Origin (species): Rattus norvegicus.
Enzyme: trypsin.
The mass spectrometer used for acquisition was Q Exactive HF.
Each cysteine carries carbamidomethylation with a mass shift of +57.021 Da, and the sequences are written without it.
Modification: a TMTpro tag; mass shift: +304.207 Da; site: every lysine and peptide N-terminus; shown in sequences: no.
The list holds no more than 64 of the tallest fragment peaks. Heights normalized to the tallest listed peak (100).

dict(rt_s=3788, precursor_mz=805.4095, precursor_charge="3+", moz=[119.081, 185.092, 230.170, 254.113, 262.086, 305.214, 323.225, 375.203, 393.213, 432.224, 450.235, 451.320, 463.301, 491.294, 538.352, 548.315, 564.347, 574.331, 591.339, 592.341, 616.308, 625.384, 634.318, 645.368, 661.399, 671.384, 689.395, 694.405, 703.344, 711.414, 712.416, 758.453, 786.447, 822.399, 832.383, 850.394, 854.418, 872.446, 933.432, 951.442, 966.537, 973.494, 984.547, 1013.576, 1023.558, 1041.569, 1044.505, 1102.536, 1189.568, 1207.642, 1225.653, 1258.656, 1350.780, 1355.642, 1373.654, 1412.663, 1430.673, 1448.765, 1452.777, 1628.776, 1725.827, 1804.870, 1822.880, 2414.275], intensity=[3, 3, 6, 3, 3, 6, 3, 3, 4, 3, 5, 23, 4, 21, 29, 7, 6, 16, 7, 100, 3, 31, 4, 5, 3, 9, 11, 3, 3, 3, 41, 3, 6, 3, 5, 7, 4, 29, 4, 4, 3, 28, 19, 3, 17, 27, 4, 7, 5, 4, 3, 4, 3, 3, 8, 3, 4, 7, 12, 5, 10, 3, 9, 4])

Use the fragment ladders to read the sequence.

Precursor at m/z 805.4095 and 3+, hence neutral mass 2413.207 Da.

y ladder, starting at 19.018 for water plus a proton, read from the C-terminus:
y1 451.320: +432.302 = K(+304.21)
y2 538.352: +87.032 = S
y3 625.384: +87.032 = S
y4 712.416: +87.032 = S
y5 872.446: +160.030 = C(+57.02)
y6 973.494: +101.048 = T
y7 1102.536: +129.042 = E
y8 1189.568: +87.032 = S
y10 1373.654: +184.086 = possibly P + S (order not shown)
y11 1430.673: +57.019 = G
y13 1628.776: +198.103 = possibly P + T (order not shown)
y14 1725.827: +97.051 = P
y15 1822.880: +97.053 = P
MH+ exceeds the last y ion by 591.33, corresponding to possibly M + R, or T + W, after taking off the terminal +304.21 (order not shown)

The b series goes from the N-terminus, and its starting value is a proton (1.007):
b1 491.294: +490.287 = W with the terminal +304.21
b2 592.341: +101.047 = T
b3 689.395: +97.054 = P
b4 786.447: +97.052 = P
b6 984.547: +198.100 = possibly P + T (order not shown)
b7 1041.569: +57.022 = G
b9 1225.653: +184.084 = possibly P + S (order not shown)

Combined: WTPP[gap 198.100]G[gap 184.084]SETCSSSK. These steps give only the mass of each gap.

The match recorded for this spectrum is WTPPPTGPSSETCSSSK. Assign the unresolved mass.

PT accounts for the 198.100 gap (calc. 198.100).
PS accounts for the 184.084 gap (calc. 184.085).
The peptide's calculated mass is 2413.208 Da.

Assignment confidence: 0.99
Fragment ions:
451.320,y1+
538.352,y2+
625.384,y3+
712.416,y4+
872.446,y5+
973.494,y6+
1102.536,y7+
1189.568,y8+
1373.654,y10+
1430.673,y11+
1628.776,y13+
1725.827,y14+
1822.880,y15+
491.294,b1+
592.341,b2+
689.395,b3+
786.447,b4+
984.547,b6+
1041.569,b7+
1225.653,b9+
694.405,y4-H2O+
1355.642,y10-H2O+
1412.663,y11-H2O+
854.418,y14-H2O++
1804.870,y15-H2O+
574.331,b2-H2O+
671.384,b3-H2O+
966.537,b6-H2O+
1023.558,b7-H2O+
1207.642,b9-H2O+
463.301,a1+
564.347,a2+
661.399,a3+
758.453,a4+
1013.576,a7+
185.092,internal PS
262.086,internal TC
393.213,internal TPPP
450.235,internal PPPTG
305.214,tag ion